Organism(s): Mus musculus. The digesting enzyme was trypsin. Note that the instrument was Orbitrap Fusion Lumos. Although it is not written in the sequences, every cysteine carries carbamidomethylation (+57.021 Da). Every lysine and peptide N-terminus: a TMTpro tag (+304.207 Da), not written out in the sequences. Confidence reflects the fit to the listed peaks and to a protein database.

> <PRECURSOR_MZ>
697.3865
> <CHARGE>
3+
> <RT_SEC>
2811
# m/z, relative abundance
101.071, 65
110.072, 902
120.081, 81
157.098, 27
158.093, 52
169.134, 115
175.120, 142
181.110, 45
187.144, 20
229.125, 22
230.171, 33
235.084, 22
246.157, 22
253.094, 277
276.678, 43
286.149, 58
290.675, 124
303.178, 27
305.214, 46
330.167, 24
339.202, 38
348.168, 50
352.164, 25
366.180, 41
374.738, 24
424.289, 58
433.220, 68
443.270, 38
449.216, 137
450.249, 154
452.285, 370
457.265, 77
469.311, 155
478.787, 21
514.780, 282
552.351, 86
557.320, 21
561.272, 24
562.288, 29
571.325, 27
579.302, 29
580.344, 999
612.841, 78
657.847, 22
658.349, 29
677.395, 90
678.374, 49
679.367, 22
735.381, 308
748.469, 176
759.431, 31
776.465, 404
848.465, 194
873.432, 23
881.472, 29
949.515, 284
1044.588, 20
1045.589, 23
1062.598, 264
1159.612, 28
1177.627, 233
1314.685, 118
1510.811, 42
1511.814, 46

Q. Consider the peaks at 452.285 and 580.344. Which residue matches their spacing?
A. A gap of 128.059 fits glutamine (Q), residue mass 128.059.

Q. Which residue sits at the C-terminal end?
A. Arginine [R].

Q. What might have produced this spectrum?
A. FQPVHDLTIGVEFGAR (high)

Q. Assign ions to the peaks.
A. y1 at 175.120, y2 at 246.157, y3 at 303.178, y4 at 450.249, y7 at 735.381, y8 at 848.465, y9 at 949.515, y10 at 1062.598, y11 at 1177.627, y12 at 1314.685, y12²⁺ at 657.847, y14 at 1510.811, b1 at 452.285, b2 at 580.344, b3 at 677.395, b4 at 776.465, b5²⁺ at 457.265, b6²⁺ at 514.780, b7²⁺ at 571.325, y1-NH3 at 158.093, y3-NH3 at 286.149, y4-NH3 at 433.220, y10-H2O at 1044.588, y11-H2O at 1159.612, b8-H2O²⁺ at 612.841, a1 at 424.289, a2 at 552.351, a4 at 748.469, internal GV at 157.098, internal HD at 253.094, internal DLT at 330.167, internal VHD at 352.164, internal HDL at 366.180, internal PVHD at 449.216, imm(Q) at 101.071, imm(H) at 110.072, imm(F) at 120.081, intact tag at 305.214, y12²⁺+i at 658.349, y10-H2O+i at 1045.589, y14+i at 1511.814

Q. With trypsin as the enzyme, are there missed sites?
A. The peptide contains none.

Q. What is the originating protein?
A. Ras-related protein Rab-2A (Rab2a, P53994), residues 31 to 46; the same sequence is also encoded elsewhere (other genes: 1).